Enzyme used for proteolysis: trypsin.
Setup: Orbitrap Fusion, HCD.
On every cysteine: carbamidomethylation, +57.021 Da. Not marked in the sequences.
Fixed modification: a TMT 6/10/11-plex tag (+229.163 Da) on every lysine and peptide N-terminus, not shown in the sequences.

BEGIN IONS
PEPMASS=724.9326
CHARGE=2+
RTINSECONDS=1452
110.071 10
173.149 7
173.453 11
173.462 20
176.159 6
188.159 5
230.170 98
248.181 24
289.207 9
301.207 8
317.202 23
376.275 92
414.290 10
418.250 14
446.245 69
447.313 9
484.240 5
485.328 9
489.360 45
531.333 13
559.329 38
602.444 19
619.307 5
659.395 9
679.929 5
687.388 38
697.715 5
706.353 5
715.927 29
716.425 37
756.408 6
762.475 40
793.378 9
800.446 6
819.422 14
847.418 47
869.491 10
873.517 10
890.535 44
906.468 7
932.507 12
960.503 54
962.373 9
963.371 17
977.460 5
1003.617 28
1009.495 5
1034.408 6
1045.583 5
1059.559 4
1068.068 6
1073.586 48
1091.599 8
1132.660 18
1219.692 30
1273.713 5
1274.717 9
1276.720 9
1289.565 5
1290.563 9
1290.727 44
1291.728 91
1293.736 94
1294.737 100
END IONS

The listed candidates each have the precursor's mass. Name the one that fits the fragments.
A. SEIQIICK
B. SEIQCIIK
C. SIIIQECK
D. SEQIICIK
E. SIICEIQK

(B)
Tally of matched b and y ions: 10 for A, 14 for B, 4 for C, 10 for D and 4 for E.

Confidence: 99%
Fragment ions: 230.170 = cleaved tag, 289.207 = a1, 317.202 = b1, 376.275 = y1, 418.250 = a2, 446.245 = b2, 489.360 = y2, 531.333 = a3, 559.329 = b3, 602.444 = y3, 659.395 = a4, 687.388 = b4, 715.927 = prec-H2O(2+), 716.425 = prec-NH3(2+), 762.475 = y4, 819.422 = a5, 847.418 = b5, 890.535 = y5, 932.507 = a6, 960.503 = b6, 1003.617 = y6, 1073.586 = b7, 1132.660 = y7